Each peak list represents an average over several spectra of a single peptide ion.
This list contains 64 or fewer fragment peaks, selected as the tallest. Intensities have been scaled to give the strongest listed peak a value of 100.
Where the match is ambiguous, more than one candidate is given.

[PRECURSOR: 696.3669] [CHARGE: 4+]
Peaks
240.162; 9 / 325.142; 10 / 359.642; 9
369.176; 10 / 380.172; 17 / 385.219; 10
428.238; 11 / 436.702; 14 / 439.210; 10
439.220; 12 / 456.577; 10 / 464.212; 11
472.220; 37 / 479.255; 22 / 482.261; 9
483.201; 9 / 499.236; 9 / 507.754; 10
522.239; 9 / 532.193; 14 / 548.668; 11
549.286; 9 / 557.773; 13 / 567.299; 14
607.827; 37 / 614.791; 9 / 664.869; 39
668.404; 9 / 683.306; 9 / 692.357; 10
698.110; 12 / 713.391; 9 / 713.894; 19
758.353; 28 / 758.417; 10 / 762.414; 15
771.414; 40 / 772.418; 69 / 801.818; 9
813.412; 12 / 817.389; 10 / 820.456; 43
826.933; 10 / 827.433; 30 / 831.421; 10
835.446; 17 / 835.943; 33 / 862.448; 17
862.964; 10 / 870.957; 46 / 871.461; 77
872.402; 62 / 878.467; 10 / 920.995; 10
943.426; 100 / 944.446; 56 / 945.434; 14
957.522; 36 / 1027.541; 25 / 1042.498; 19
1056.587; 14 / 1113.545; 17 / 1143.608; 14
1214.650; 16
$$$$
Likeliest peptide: C[Carbamidomethyl]YAHILNAVAQDVIASVHGVVYNIR (confidence 99%)
Modified residues: carbamidomethylation on C1
Elemental formula: C124H196N36O35S
Calculated monoisotopic mass: 2781.4385 Da
Bonds covered: 14 of 24
Assignments:
y3-NH3	385.219
b7++	436.702
b8++	472.220
y8++	479.255
b4	532.193
y11++	607.827
y20+++	713.391
y13++	713.894
b6	758.353
y14-H2O++	762.414
y14++	771.414
y7	820.456
y15-NH3++	826.933
y15++	835.446
y15++ 13C	835.943
y16-NH3++	862.448
y16-NH3++ 13C	862.964
y16++	870.957
y16++ 13C	871.461
b7	872.402
b8	943.426
y8	957.522
b9	1042.498
y9	1056.587
b10	1113.545
y10	1143.608
y11	1214.650

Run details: The sample was taken from Zea mays. The fragmentation method was CID.